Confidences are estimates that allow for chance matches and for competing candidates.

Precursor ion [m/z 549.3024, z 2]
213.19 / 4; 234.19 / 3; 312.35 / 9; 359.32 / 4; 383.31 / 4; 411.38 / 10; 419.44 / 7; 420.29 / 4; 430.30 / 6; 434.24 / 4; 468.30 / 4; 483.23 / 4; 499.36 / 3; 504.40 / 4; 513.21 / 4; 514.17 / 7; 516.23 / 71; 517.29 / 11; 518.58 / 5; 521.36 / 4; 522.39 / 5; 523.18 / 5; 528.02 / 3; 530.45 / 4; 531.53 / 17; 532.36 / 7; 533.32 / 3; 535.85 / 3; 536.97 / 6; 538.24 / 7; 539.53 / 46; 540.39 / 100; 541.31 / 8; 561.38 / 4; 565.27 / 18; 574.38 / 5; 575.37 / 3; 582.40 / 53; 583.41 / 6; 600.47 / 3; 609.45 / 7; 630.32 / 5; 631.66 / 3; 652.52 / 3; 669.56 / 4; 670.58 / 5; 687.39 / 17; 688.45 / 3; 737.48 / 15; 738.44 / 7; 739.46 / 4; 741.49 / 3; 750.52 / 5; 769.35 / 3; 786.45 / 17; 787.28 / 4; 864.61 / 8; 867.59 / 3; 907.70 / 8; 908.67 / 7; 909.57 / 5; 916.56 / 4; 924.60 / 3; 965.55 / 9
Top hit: VIVVGNPANTN
Match confidence: 0.99
Could also be: none
Mods: none | Calculated monoisotopic mass: 1096.5877 Da | Precursor mass error: +2.3 ppm | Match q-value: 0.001 | Species: Mus musculus | Precursor neutral mass: 1096.590 Da | Peptide ends: one end was not made by the enzyme
Assigned peaks:
213.19 / 4 [b2]; 234.19 / 3 [y2]; 312.35 / 9 [b3]; 359.32 / 4 [?]; 383.31 / 4 [a4]; 411.38 / 10 [b4]; 419.44 / 7 [?]; 420.29 / 4 [?]; 430.30 / 6 [?]; 434.24 / 4 [?]; 468.30 / 4 [b5]; 483.23 / 4 [?]; 499.36 / 3 [y5-NH3]; 504.40 / 4 [?]; 513.21 / 4 [?]; 514.17 / 7 [?]; 516.23 / 71 [y5]; 517.29 / 11 [y5 isotope]; 518.58 / 5 [?]; 521.36 / 4 [?]; 522.39 / 5 [?]; 523.18 / 5 [?]; 528.02 / 3 [?]; 530.45 / 4 [?]; 531.53 / 17 [?]; 532.36 / 7 [?]; 533.32 / 3 [?]; 535.85 / 3 [?]; 536.97 / 6 [?]; 538.24 / 7 [?]; 539.53 / 46 [?]; 540.39 / 100 [parent-H2O^2+]; 541.31 / 8 [?]; 561.38 / 4 [?]; 565.27 / 18 [b6-NH3]; 574.38 / 5 [?]; 575.37 / 3 [?]; 582.40 / 53 [b6]; 583.41 / 6 [b6 isotope]; 600.47 / 3 [?]; 609.45 / 7 [?]; 630.32 / 5 [y6]; 631.66 / 3 [?]; 652.52 / 3 [?]; 669.56 / 4 [?]; 670.58 / 5 [?]; 687.39 / 17 [y7]; 688.45 / 3 [y7 isotope]; 737.48 / 15 [?]; 738.44 / 7 [?]; 739.46 / 4 [?]; 741.49 / 3 [?]; 750.52 / 5 [b8]; 769.35 / 3 [?]; 786.45 / 17 [y8]; 787.28 / 4 [y8 isotope]; 864.61 / 8 [b9]; 867.59 / 3 [y9-H2O]; 907.70 / 8 [?]; 908.67 / 7 [?]; 909.57 / 5 [?]; 916.56 / 4 [?]; 924.60 / 3 [?]; 965.55 / 9 [b10]

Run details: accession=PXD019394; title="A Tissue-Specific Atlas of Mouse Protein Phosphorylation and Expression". The sample was obtained from Mus musculus. Experimental condition: run type: fraction series; material: brain; extract: whole proteome, in-gel tryptic digest; fraction: 9. Proteolytic enzyme: trypsin. Instrument used: LTQ Orbitrap. Fragmentation used: CID. MS2 resolution: low (0.5 m/z tolerance).